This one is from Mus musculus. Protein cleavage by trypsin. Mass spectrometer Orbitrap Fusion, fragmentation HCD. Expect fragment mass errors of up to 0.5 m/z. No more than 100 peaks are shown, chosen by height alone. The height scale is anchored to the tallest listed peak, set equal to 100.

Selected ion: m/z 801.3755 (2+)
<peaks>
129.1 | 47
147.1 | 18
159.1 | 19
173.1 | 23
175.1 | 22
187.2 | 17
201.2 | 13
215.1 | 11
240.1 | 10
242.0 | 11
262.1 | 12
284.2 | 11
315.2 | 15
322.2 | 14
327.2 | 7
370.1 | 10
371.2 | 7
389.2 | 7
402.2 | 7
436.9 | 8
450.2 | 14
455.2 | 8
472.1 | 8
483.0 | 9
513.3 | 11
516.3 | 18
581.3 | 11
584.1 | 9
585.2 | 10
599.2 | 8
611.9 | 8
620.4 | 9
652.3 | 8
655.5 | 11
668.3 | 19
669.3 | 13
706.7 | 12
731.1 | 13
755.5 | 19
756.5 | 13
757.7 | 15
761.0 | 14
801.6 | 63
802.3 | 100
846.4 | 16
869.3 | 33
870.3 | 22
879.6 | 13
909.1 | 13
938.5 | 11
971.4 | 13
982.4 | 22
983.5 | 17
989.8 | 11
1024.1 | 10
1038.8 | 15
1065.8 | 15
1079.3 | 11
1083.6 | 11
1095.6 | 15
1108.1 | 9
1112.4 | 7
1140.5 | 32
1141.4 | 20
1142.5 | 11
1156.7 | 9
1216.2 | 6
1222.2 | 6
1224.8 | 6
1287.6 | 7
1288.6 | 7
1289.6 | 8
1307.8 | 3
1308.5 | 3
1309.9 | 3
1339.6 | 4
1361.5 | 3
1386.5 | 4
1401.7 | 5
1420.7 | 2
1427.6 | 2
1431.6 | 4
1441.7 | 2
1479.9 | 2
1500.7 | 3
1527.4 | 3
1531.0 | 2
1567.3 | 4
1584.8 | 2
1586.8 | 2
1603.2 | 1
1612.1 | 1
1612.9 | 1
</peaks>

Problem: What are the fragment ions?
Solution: 869.3 is y7; 1140.5 is y10; 173.1 is a2; 982.4 is y8; 175.1 is y1; 870.3 is y7 isotope; 1141.4 is y10 isotope; 755.5 is y6; 668.3 is y5; 983.5 is y8 isotope; 315.2 is b3; 322.2 is y2; 450.2 is y3; 201.2 is b2; 581.3 is y4; 1083.6 is y9; 1287.6 is y11; 1288.6 is y11 isotope; 1401.7 is y12; 1427.6 is b13

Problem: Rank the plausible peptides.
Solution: LSNM(ox)GTLNSSMQFR
Reliability: very strong, 99%
Also possible: n/a

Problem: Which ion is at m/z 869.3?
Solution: The ion at m/z 869.3 is y7, corresponding to the last 7 residues (NSSMQFR), charge 1+.